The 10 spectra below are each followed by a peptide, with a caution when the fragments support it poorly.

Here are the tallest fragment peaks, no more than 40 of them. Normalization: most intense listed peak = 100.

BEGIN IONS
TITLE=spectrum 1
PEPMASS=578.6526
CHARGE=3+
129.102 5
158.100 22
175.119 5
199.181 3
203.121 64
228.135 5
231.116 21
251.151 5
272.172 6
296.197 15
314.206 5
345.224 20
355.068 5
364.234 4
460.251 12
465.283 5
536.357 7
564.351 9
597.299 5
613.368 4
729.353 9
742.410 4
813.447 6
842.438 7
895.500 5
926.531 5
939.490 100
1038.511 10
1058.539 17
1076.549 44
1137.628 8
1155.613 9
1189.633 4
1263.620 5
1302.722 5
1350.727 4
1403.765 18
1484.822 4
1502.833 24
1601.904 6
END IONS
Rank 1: GGLILAK[+43.0058]GGDEELYKK (25%); or GGLILAKGGDEELYK[+43.0058]K (5%)
These differ only in where the modification sits.
Precursor neutral mass: 1732.936 Da
Peak assignments for the leading candidate: 1038.511: y(9) | 228.135: b(3) | 129.102: y(1)-H2O | 1263.620: y(11)-NH3 | 1601.904: y(14)-H2O

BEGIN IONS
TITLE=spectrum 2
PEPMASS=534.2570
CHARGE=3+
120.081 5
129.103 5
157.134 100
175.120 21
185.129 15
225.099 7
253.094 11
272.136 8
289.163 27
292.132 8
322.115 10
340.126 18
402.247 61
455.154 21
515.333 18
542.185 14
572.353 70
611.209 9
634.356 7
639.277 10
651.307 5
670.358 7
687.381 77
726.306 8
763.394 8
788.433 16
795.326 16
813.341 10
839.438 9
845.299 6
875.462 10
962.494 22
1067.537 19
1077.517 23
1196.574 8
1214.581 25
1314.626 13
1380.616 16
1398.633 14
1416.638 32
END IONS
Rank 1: AIDSHDSSTN[+0.9840]GLINR (99%)
Mods: deamidation on N10; Precursor error: +0.2 ppm; Explained intensity: 85%; Bond coverage: 13 of 14; Precursor neutral mass: 1599.749 Da
Peak assignments: 175.120: y(1) | 289.163: y(2) | 402.247: y(3) | 515.333: y(4) | 572.353: y(5) | 687.381: y(6) | 788.433: y(7) | 875.462: y(8) | 962.494: y(9) | 1077.517: y(10) | 1214.581: y(11) | 651.307: y(12)++ | 1416.638: y(13) | 185.129: b(2) | 639.277: b(6) | 726.306: b(7) | 813.341: b(8) | 272.136: y(2)-NH3 | 670.358: y(6)-NH3 | 1196.574: y(11)-H2O | 1398.633: y(13)-H2O | 795.326: b(8)-H2O | 157.134: a(2) | 225.099: int. SH | 253.094: int. HD | 322.115: int. DSH-H2O | 340.126: int. DSH | 455.154: int. DSHD

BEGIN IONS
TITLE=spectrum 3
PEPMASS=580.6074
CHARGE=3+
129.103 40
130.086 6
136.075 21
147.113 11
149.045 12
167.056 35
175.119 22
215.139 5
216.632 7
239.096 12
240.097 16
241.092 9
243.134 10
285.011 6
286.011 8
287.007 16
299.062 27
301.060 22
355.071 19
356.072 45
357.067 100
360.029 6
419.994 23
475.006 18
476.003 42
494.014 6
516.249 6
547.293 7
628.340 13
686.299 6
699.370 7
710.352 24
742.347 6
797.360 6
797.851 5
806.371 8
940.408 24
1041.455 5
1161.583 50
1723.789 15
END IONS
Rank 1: KQIEEATS[+27.9949]DYDREK (85%)
Mods: formylation on S8; Precursor error: -0.3 ppm; Explained intensity: 26%; Bond coverage: 9 of 13; Precursor neutral mass: 1738.800 Da
Peak assignments: 147.113: y(1) | 216.632: y(3)++ | 547.293: y(4) | 710.352: y(5) | 940.408: y(7) | 1041.455: y(8) | 742.347: y(12)++ | 806.371: y(13)++ | 628.340: b(5) | 699.370: b(6) | 797.360: b(13)++ | 129.103: y(1)-H2O | 130.086: y(1)-NH3 | 797.851: y(13)-NH3++ | 136.075: immonium Y

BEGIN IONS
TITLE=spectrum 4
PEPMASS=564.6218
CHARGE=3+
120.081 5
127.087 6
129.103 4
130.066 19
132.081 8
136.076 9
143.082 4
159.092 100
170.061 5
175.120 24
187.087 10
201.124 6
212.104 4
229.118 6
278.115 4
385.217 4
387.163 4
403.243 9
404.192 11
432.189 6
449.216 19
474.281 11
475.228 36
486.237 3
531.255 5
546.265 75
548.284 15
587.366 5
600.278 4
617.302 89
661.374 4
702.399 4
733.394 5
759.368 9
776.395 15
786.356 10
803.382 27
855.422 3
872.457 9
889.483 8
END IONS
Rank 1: YNK[+43.0058]VIDIWAAANDR (85%)
Mods: carbamylation on K3; Precursor error: +0.5 ppm; Explained intensity: 82%; Bond coverage: 11 of 13; Precursor neutral mass: 1690.844 Da
Peak assignments: 175.120: y(1) | 404.192: y(3) | 475.228: y(4) | 546.265: y(5) | 617.302: y(6) | 803.382: y(7) | 278.115: b(2) | 449.216: b(3) | 548.284: b(4) | 661.374: b(5) | 776.395: b(6) | 889.483: b(7) | 387.163: y(3)-NH3 | 600.278: y(6)-NH3 | 786.356: y(7)-NH3 | 432.189: b(3)-NH3 | 531.255: b(4)-NH3 | 872.457: b(7)-NH3 | 143.082: int. AA | 201.124: int. ID-CO | 229.118: int. ID | 486.237: int. DIWA | 136.076: immonium Y | 159.092: immonium W

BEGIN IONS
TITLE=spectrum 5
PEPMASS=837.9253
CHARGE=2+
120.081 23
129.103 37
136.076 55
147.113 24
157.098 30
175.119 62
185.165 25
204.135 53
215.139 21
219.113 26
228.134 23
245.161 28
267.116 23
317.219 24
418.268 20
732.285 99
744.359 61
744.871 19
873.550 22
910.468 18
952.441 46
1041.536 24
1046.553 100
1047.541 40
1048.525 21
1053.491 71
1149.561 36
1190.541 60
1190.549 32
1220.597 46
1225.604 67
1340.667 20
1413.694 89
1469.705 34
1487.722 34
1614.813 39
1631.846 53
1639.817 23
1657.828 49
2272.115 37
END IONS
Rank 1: [+43.0058]-SYENHQALTGLTLGK (35%)
Precursor neutral mass: 1673.836 Da
Peak assignments: 147.113: y(1) | 204.135: y(2) | 317.219: y(3) | 418.268: y(4) | 873.550: y(9) | 129.103: y(1)-H2O | 136.076: immonium Y

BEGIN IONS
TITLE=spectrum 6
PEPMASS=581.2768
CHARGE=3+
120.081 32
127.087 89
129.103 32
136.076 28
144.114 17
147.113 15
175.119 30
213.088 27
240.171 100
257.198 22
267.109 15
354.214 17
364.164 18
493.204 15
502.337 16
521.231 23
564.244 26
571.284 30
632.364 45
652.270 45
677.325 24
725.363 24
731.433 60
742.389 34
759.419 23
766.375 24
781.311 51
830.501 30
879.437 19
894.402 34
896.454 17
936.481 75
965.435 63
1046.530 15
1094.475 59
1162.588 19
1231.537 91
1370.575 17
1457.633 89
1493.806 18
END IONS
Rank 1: K[+43.0058]LPEHEALEMC[+57.0215]WR (80%); or [+43.0058]-KLPEHEALEMC[+57.0215]WR (5%)
These differ only in where the modification sits.
Precursor neutral mass: 1740.809 Da
Peak assignments for the leading candidate: 175.119: y(1) | 521.231: y(3) | 652.270: y(4) | 781.311: y(5) | 894.402: y(6) | 965.435: y(7) | 1094.475: y(8) | 1231.537: y(9) | 1457.633: y(11) | 144.114: a(1) | 257.198: a(2) | 364.164: int. PEH | 493.204: int. PEHE | 564.244: int. PEHEA | 677.325: int. PEHEAL

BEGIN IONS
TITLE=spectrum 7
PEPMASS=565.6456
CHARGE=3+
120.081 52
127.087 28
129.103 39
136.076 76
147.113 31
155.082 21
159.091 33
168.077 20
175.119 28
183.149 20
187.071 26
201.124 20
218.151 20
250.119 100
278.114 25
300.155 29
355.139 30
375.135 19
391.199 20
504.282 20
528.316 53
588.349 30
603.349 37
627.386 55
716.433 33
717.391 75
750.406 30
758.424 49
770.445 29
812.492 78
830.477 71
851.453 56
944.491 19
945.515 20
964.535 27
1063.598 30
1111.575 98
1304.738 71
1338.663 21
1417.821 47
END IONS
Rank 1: NYLGLANHPELIAAAK (90%)
Mods: none; Precursor error: -0.1 ppm; Explained intensity: 35%; Bond coverage: 6 of 15; Precursor neutral mass: 1693.915 Da
Peak assignments: 147.113: y(1) | 218.151: y(2) | 812.492: y(8) | 1063.598: y(10) | 1304.738: y(13) | 1417.821: y(14) | 278.114: b(2) | 391.199: b(3) | 129.103: y(1)-H2O | 201.124: y(2)-NH3 | 250.119: a(2) | 136.076: immonium Y

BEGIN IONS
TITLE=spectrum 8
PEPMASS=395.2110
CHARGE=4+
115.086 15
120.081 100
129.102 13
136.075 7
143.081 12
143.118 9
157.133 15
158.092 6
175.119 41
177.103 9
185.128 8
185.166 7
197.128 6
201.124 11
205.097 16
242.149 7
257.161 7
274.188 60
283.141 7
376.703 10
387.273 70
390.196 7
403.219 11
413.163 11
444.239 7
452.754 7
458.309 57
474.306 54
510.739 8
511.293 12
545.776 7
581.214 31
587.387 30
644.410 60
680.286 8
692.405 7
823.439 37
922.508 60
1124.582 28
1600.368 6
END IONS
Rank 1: no reliable match
Precursor neutral mass: 1576.815 Da

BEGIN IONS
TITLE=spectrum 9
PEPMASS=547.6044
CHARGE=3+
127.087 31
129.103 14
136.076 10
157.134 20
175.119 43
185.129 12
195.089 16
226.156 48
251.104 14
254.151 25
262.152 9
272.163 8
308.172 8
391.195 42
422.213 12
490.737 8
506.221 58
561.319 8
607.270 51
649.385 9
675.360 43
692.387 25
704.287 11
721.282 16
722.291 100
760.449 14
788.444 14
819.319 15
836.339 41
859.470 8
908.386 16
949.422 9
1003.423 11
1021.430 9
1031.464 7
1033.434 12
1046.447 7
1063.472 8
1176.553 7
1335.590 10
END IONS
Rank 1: K[+43.0058]VGHLNLNDTDTDR (75%); or [+43.0058]-KVGHLNLNDTDTDR (15%)
These differ only in where the modification sits.
Precursor neutral mass: 1639.791 Da
Peak assignments for the leading candidate: 175.119: y(1) | 391.195: y(3) | 506.221: y(4) | 607.270: y(5) | 722.291: y(6) | 836.339: y(7) | 949.422: y(8) | 1063.472: y(9) | 1176.553: y(10) | 692.387: b(6) | 704.287: y(6)-H2O | 819.319: y(7)-NH3 | 1046.447: y(9)-NH3 | 254.151: b(2)-NH3 | 127.087: b(2)-H2O++ | 561.319: b(5)-NH3 | 675.360: b(6)-NH3 | 788.444: b(7)-NH3 | 195.089: int. GH | 308.172: int. GHL | 422.213: int. GHLN

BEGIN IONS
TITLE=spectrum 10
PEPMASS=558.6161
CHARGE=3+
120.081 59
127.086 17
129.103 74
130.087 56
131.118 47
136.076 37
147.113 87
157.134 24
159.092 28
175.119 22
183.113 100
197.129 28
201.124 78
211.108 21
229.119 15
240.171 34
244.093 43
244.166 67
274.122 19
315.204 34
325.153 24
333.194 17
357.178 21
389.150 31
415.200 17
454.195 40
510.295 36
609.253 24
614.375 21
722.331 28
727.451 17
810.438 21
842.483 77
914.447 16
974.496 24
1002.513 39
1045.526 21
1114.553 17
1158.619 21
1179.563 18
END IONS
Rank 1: EVNELIAASNVYTVK + an aluminium ion in place of three protons (+23.958 Da) (site open) (40%)
Precursor neutral mass: 1672.826 Da
Peak assignments: 147.113: y(1) | 510.295: y(4) | 810.438: y(7) | 229.119: b(2) | 609.253: b(5) | 722.331: b(6) | 129.103: y(1)-H2O | 130.087: y(1)-NH3 | 211.108: b(2)-H2O | 325.153: b(3)-H2O | 201.124: a(2) | 136.076: immonium Y

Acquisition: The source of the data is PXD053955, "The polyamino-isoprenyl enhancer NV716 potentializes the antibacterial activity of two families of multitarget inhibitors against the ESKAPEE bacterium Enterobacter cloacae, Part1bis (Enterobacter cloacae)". Sample: Enterobacter cloacae. Cleaved with trypsin. What were the spectra measured on? Q Exactive Plus. Multiply charged fragments may be listed at their singly charged m/z, since the data were charge-deconvoluted.